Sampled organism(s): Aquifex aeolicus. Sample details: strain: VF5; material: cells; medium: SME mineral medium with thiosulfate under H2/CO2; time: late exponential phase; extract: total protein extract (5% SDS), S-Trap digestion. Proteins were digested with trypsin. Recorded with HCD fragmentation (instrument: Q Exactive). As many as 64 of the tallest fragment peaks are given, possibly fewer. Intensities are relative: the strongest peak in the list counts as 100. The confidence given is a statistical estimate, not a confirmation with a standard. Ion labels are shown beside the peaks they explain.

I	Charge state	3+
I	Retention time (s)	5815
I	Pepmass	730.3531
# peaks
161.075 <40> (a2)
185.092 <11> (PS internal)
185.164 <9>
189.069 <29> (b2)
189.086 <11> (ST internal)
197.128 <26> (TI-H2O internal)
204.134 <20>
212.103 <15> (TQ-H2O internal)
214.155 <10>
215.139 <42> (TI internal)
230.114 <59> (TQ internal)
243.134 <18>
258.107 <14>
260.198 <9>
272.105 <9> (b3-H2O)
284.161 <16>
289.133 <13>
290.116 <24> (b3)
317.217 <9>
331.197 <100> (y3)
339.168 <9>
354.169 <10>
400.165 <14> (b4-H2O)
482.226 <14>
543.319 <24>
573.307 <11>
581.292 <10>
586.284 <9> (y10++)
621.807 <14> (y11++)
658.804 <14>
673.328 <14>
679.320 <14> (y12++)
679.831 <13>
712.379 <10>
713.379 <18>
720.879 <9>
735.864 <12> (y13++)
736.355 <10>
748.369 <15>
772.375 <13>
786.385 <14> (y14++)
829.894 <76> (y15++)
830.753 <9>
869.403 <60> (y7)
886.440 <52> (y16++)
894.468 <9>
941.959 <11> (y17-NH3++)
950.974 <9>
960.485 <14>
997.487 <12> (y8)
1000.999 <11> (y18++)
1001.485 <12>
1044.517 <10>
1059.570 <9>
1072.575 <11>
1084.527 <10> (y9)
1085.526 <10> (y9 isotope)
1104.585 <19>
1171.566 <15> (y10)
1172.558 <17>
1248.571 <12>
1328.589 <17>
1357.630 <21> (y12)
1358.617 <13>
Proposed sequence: GMTQISTIDASSKPYYDPSK, probability 99%
Theoretical neutral mass: 2188.0358 Da | Share of listed intensity explained: 60% | Bonds covered: 13 of 19 | Source protein: Penicillin-binding protein 1A (mrcA, O66874) | Taxon: Aquifex aeolicus | Observed mass: 2188.037 Da